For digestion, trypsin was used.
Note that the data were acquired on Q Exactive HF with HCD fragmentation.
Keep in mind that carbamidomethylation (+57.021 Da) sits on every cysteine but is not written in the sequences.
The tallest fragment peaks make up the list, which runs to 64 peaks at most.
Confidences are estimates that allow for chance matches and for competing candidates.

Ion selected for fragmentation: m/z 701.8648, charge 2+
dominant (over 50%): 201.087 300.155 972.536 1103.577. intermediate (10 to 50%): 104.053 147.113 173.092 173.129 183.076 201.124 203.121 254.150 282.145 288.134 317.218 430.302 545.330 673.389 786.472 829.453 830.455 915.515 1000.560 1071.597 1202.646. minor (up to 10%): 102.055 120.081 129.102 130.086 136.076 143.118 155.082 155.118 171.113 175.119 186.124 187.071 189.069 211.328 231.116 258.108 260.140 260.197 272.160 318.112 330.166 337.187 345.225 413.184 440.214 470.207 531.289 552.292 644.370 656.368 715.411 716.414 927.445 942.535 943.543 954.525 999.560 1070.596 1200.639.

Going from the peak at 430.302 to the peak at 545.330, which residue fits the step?
Observed 115.028, residue mass 115.027, matched to aspartate (D).

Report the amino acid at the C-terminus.
Lysine (K)

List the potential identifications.
EAVMGELQDLGLK
Conf.: firm

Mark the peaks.
102.06 a1 | 104.05 M immonium | 129.10 y1-H2O | 130.09 y1-NH3 | 143.12 internal AV-CO | 147.11 y1 | 171.11 internal AV | 173.09 a2 | 183.08 b2-H2O | 187.07 internal GE | 189.07 internal MG | 201.09 b2 | 203.12 internal VM-CO | 231.12 internal VM | 260.20 y2 | 272.16 a3 | 282.15 b3-H2O | 300.16 b3 | 317.22 y3 | 318.11 internal MGE | 413.18 b4-H2O | 430.30 y4 | 470.21 b5-H2O | 545.33 y5 | 552.29 y10++ | 656.37 y6-NH3 | 673.39 y6 | 786.47 y7 | 915.52 y8 | 954.53 y9-H2O | 972.54 y9 | 1103.58 y10 | 1202.65 y11
Probable co-eluting peptide: SLEAGINALADAVR, charge 2, m/z 700.38; its peaks: 175.12 y1 | 201.12 b2 | 330.17 b3 | 345.23 y3 | 531.29 y5 | 644.37 y6 | 715.41 y7 | 829.45 y8 | 942.54 y9 | 999.56 y10 | 1070.60 y11